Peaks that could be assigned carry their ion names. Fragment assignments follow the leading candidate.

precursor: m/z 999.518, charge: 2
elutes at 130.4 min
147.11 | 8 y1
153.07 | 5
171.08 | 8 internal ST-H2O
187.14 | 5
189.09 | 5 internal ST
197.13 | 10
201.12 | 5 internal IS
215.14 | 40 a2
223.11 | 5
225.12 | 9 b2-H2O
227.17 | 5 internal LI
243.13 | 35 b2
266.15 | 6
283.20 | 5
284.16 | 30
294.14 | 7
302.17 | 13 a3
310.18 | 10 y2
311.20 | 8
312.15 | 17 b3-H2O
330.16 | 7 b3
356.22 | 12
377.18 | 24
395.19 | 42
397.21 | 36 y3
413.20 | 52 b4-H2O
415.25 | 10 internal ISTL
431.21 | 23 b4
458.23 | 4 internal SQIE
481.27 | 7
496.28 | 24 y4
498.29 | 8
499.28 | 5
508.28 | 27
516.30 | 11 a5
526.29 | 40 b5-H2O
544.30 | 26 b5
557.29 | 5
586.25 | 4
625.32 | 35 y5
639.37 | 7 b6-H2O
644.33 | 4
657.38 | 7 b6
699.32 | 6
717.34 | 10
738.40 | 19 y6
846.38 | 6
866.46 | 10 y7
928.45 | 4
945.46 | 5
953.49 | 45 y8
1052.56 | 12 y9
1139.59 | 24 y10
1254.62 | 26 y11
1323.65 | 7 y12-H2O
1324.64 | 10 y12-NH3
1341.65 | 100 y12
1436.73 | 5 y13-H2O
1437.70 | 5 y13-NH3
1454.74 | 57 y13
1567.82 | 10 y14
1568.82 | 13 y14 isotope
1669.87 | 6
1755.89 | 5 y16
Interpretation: EISTLISDSVSQIEVSYK (near certain, 99%)
Calculated monoisotopic mass: 1997.0205 Da; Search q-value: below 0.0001; From protein: Methyl-accepting chemotaxis protein (trg, Q6MJZ4); Residues: 402-419; Taxon: Bdellovibrio bacteriovorus; Order taken from the database: E1-I2

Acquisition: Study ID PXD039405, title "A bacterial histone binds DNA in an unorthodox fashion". Experimental condition: organism: Bdellovibrio bacteriovorus; material: cells; extract: whole cell extract; method: Q Exactive, HCD, 120 min gradient. The proteins had been digested by trypsin. Which fragmentation method? HCD.